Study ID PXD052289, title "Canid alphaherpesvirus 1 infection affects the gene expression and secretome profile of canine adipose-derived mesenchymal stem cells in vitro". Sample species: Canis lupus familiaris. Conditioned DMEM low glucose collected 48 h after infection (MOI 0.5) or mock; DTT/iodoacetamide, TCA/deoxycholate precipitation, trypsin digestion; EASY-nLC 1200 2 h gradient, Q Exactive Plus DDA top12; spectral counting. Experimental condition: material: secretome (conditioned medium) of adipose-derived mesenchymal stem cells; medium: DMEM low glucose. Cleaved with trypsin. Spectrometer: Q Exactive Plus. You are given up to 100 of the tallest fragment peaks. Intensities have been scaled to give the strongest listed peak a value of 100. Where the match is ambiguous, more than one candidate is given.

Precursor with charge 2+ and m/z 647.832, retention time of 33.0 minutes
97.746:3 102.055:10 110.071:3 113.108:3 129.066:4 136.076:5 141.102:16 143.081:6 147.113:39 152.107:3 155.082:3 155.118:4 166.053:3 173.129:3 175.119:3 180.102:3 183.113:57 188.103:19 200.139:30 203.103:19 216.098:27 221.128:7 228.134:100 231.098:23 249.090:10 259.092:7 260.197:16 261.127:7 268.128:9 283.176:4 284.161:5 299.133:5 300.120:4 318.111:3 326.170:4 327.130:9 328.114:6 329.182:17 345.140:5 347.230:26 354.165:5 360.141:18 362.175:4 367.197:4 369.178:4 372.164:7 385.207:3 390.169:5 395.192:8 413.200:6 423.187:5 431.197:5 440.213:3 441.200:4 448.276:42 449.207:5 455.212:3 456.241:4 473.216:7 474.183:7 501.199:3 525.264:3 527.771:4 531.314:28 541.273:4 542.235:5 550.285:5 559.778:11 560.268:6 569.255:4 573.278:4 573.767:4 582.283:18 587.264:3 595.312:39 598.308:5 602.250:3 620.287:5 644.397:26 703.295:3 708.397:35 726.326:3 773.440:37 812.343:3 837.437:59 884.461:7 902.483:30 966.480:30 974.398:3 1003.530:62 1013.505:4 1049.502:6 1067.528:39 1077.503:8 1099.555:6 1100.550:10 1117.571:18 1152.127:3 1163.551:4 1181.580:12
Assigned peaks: y1 147.113, y2 260.197, y3 347.230, y4 448.276, y5 595.312, y6 708.397, y7 837.437, y8 966.480, y9 1067.528, y10 1181.580, b2 228.134, b3 329.182, b5 587.264, y5-CH4SO 531.314, y6-CH4SO 644.397, y7-CH4SO 773.440, y8-CH4SO 902.483, y9-CH4SO 1003.530, y9-H2O²⁺ 525.264, y10-CH4SO 1117.571, y10-H2O 1163.551, y10-H2O²⁺ 582.283, b4-H2O 440.213, b4-NH3 441.200, b5-H2O 569.255, a2 200.139, internal-NT-CO 188.103, internal-TE-CO 203.103, internal-NT 216.098, internal-TE 231.098, internal-M(ox)T 249.090, internal-EE 259.092, internal-IM(ox) 261.127, internal-NTE-H2O 327.130, internal-NTE 345.140, internal-TEE 360.141, internal-IM(ox)T 362.175, internal-EIM(ox) 390.169, internal-IM(ox)TS 449.207, internal-NTEE 474.183, imm E 102.055
Leading candidate: INTEEIM(ox)TSLK
ID confidence: 99%
Modified residues: oxidation on M7; Chemical formula: C54H95N13O21S; Theoretical neutral mass: 1293.6486 Da; Intensity explained: 73%; Bond coverage: 10 of 10; Source protein: Collagen type III alpha 1 chain (COL3A1, A0A8C0MYN9); Protein positions: 1228-1238; Observed mass: 1293.649 Da; Order not shown by the fragments: none